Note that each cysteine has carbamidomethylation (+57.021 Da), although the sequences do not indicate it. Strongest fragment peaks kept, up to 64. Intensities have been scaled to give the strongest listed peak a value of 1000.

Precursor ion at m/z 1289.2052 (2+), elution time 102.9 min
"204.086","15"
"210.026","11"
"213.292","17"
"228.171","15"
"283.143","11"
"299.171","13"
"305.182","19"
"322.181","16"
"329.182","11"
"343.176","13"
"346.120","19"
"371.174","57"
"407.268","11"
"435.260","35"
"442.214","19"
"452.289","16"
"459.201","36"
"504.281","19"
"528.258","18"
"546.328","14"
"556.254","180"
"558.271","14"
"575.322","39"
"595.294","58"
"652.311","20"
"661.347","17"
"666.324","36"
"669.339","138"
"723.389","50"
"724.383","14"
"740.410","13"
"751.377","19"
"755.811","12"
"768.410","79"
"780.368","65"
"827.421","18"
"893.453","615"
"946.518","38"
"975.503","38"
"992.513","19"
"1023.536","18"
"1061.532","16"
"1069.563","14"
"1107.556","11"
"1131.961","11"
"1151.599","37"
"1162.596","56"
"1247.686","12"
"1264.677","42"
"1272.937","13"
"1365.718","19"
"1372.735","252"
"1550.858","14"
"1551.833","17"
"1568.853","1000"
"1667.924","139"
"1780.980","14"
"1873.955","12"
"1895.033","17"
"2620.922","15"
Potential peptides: {"QIPLCANLVPVPITN[Deamidated]ATLDQITGK": "confident"}
Molecular formula: C114H193N29O36S
Calculated monoisotopic mass: 2576.3884 Da
Error: +2.9 ppm
Bond coverage: 12 of 23
Measured neutral mass: 2576.396 Da
Residues the ladder does not order: Q1-L4, C5-A6, P10-V11, P12-I13, A16-L18, Q20-I21, T22-K24
Labelled peaks:
"204.086","15" ?
"210.026","11" ?
"213.292","17" ?
"228.171","15" ?
"283.143","11" ?
"299.171","13" int. ANL
"305.182","19" y3
"322.181","16" b3-NH3
"329.182","11" ?
"343.176","13" ?
"346.120","19" int. CAN
"371.174","57" int. PLC
"407.268","11" int. PVPI
"435.260","35" b4-NH3
"442.214","19" int. PLCA
"452.289","16" b4
"459.201","36" int. LCAN
"504.281","19" ?
"528.258","18" ?
"546.328","14" y5
"556.254","180" int. PLCAN
"558.271","14" ?
"575.322","39" ?
"595.294","58" b5-NH3
"652.311","20" ?
"661.347","17" y6
"666.324","36" b6-NH3
"669.339","138" int. PLCANL
"723.389","50" ?
"724.383","14" ?
"740.410","13" ?
"751.377","19" ?
"755.811","12" ?
"768.410","79" ?
"780.368","65" b7-NH3
"827.421","18" ?
"893.453","615" b8-NH3
"946.518","38" y9
"975.503","38" ?
"992.513","19" b9-NH3
"1023.536","18" ?
"1061.532","16" y10
"1069.563","14" ?
"1107.556","11" ?
"1131.961","11" ?
"1151.599","37" ?
"1162.596","56" y11
"1247.686","12" ?
"1264.677","42" ?
"1272.937","13" ?
"1365.718","19" ?
"1372.735","252" y13
"1550.858","14" y15-H2O
"1551.833","17" y15-NH3
"1568.853","1000" y15
"1667.924","139" y16
"1780.980","14" y17
"1873.955","12" ?
"1895.033","17" y18
"2620.922","15" ?

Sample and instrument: organism=Homo sapiens. Sample conditions: material: lung tissue; clinical group: lung adenocarcinoma tumor; method: nanoLC-MS/MS, Q Exactive Plus, data-dependent, label-free. Ions fragmented via HCD.